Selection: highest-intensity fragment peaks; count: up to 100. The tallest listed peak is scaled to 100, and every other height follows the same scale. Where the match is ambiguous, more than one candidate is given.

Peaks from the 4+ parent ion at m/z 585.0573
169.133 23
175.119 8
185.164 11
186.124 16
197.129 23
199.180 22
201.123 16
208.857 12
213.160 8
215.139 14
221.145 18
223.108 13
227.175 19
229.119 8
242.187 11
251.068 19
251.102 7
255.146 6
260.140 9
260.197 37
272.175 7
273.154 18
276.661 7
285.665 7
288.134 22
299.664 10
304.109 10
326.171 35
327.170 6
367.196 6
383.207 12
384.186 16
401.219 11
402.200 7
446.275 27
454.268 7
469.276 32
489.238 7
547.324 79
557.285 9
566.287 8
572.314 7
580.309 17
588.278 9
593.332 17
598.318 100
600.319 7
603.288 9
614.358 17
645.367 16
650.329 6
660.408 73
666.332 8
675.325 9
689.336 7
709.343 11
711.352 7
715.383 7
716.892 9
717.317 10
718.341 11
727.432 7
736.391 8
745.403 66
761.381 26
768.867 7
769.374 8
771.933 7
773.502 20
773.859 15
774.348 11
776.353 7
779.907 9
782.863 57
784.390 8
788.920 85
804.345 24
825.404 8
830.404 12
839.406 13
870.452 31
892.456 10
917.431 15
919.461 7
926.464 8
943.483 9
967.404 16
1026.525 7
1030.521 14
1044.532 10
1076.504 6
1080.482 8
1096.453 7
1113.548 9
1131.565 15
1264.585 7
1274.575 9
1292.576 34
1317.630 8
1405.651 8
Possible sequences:
1. SGKPVEYSGGRTESEIITWLK, 99%
Calculated monoisotopic mass: 2336.2012 Da | Precursor mass error: -0.5 ppm | Bond coverage: 12 of 20 | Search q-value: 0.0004 | Neutral mass: 2336.200 Da | Residues the ladder does not order: S1-K3, P4-V5, G10-S14, L20-K21
Assignments:
169.133,internal PV-CO
186.124,internal GK
197.129,internal PV
199.180,internal II-CO
201.123,internal VE-CO
215.139,internal IT
223.108,internal YS-CO
227.175,internal II
229.119,internal VE
242.187,y2-H2O
251.102,internal YS
255.146,b3-H2O
260.140,internal TW-CO
260.197,y2
273.154,b3
288.134,internal TW
299.664,b6²⁺
326.171,internal PVE
383.207,internal ITW-H2O
401.219,internal ITW
446.275,y3
454.268,internal KPVE
469.276,b5
547.324,y4
580.309,b6-H2O
598.318,b6
660.408,y5
709.343,b14-H2O²⁺
716.892,y12²⁺
718.341,b14²⁺
736.391,y13-H2O²⁺
745.403,y13²⁺
761.381,b7
773.859,b15-H2O²⁺
774.348,b15-NH3²⁺
779.907,y14-H2O²⁺
782.863,b15²⁺
788.920,y14²⁺
830.404,b8-H2O
839.406,b16²⁺
870.452,y15²⁺
926.464,y16-NH3²⁺

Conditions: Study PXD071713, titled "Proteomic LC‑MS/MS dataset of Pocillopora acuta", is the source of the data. Species: Pocillopora acuta. The sample: material: whole larvae (pool of 10); time: planula larva. Enzyme used for proteolysis: trypsin. For these measurements the instrument was Q Exactive HF and fragmentation was done by HCD.